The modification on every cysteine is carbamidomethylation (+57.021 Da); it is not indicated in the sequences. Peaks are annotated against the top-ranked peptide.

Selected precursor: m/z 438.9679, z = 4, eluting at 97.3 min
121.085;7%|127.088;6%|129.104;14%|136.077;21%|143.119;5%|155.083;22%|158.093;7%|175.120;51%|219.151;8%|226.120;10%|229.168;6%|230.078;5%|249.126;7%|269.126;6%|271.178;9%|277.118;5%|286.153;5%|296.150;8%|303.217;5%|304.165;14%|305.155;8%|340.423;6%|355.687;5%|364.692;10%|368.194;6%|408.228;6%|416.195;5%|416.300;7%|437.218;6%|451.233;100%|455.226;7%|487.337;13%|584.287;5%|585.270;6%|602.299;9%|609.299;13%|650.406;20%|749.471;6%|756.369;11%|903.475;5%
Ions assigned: y1-NH3+ 158.093; y1+ 175.120; y3++ 226.120; int(FE-CO) 249.126; int(FE) 277.118; y2-H2O+ 286.153; y2+ 304.165; y3+ 451.233
Peptide call: KLWDDEGVKACFER
Conf.: highly likely
Theoretical neutral mass: 1751.8301 Da
Mass error: +7.1 ppm
Matched intensity: 42%
Bonds covered: 3 of 13
Source protein: Guanine nucleotide-binding protein G(olf) subunit alpha (Gnal, Q8CGK7)
Position in protein: 139-152
Protein's organism: Mus musculus
Residues the ladder does not order: K1-C11

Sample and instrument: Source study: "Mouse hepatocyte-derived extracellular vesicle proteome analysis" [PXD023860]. This one is from Mus musculus. Experimental condition: strain: AML12; material: extracellular vesicles from hepatocyte conditioned medium; genotype: wild type; medium: serum-free medium; time: 48 h conditioning; extract: ultracentrifugation EV pellet. Proteins were subjected to digestion with trypsin. Note that the instrument was Q Exactive.